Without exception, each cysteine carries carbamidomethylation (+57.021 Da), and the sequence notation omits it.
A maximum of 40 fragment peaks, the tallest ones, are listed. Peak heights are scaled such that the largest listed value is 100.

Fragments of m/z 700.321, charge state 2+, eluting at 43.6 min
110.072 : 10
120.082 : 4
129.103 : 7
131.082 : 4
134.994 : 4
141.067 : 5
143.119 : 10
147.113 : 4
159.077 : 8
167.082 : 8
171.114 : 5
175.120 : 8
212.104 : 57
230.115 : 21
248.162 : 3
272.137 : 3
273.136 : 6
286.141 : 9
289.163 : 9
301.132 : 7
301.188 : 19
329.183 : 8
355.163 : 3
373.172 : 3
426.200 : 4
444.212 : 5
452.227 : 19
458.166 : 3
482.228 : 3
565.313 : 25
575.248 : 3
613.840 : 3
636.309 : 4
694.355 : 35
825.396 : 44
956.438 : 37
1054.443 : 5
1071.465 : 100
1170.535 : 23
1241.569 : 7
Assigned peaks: y1 = 175.120 | y2 = 289.163 | y3 = 452.227 | y4 = 565.313 | y5 = 694.355 | y6 = 825.396 | y7 = 956.438 | y8 = 1071.465 | y9 = 1170.535 | y10 = 1241.569 | b2 = 159.077 | b3 = 230.115 | b4 = 329.183 | b5 = 444.212 | b6 = 575.248 | y2-NH3 = 272.137 | y8-NH3 = 1054.443 | b2-H2O = 141.067 | b3-H2O = 212.104 | b5-H2O = 426.200 | a2 = 131.082 | a4 = 301.188 | AV-CO internal = 143.119 | AV internal = 171.114 | AVD internal = 286.141 | SAVD internal = 373.172
ID: ASAVDMMELYNR
Conf.: 99%
Calculated monoisotopic mass: 1398.6272 Da | Bond coverage: 10 of 11 | Taxon: Homo sapiens | Neutral mass: 1398.627 Da

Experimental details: The sample was taken from Homo sapiens. Fragmented by HCD.